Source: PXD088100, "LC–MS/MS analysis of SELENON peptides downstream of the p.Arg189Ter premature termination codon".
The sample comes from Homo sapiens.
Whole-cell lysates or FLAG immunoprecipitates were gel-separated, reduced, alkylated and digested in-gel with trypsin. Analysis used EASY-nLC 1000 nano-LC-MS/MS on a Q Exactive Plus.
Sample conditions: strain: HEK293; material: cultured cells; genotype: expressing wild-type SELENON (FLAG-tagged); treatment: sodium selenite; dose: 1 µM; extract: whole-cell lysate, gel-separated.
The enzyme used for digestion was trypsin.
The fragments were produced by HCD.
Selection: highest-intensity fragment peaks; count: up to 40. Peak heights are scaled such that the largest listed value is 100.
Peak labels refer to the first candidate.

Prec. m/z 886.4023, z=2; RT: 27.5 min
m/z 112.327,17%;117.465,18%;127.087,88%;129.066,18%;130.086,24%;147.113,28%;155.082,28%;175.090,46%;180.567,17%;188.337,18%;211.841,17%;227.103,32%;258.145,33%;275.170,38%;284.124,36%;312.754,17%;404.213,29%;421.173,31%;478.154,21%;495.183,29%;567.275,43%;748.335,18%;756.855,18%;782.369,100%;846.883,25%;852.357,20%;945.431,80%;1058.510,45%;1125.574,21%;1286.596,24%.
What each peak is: 147.113 is y1 +K, 275.170 is y2 +Q, 404.213 is y3 +E, 567.275 is y4 +Y, 782.369 is y6 +SQ, 945.431 is y7 +Y, 1058.510 is y8 +L, 1286.596 is y10 +NN, 756.855 is y12(2+) +PE, 130.086 is y1-17, 258.145 is y2-17, 748.335 is y12-17(2+), 175.090 is a2, 127.087 is GP-28 internal, 155.082 is GP internal, 227.103 is PE internal, 284.124 is GPE internal, 421.173 is QYE internal
Shortlist:
#1 AMGPENNLYSQYEQK | confident, 99%
Molecular formula: C76H114N20O27S
Monoisotopic mass: 1770.7883 Da
Precursor error: +1.0 ppm
Cleavages seen: 9 of 14
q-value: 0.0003
Source protein: Interferon-induced GTP-binding protein Mx2 (MX2, P20592)
Residues the ladder does not order: A1-G3, P4-E5, S10-Q11